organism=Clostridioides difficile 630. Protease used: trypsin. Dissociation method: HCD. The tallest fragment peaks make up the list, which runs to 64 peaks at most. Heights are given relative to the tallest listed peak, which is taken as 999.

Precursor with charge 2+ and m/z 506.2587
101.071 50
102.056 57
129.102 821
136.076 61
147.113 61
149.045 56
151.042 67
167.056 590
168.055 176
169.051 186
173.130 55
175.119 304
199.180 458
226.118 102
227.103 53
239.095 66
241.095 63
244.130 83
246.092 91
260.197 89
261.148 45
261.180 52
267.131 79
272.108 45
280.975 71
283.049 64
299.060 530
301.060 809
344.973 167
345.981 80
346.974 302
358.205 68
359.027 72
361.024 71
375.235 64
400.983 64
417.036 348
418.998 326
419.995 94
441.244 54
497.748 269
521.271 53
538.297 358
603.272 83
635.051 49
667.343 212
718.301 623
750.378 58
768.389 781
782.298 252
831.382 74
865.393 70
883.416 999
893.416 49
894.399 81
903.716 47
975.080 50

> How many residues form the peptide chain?
Residues: 8.

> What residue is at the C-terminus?
Arginine (R).

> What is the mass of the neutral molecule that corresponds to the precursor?
Take the m/z, subtract 1.00728, multiply what remains by 2, and you get 1010.503 Da.

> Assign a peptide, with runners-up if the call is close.
- KDTEYSIR, 99%

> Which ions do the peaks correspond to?
mz,ion
175.119,y1
375.235,y3
538.297,y4
667.343,y5
768.389,y6
883.416,y7
244.130,b2
358.205,y3-NH3
521.271,y4-NH3
750.378,y6-H2O
226.118,b2-H2O
227.103,b2-NH3
497.748,precursor-NH3²⁺
102.056,imm. E
136.076,imm. Y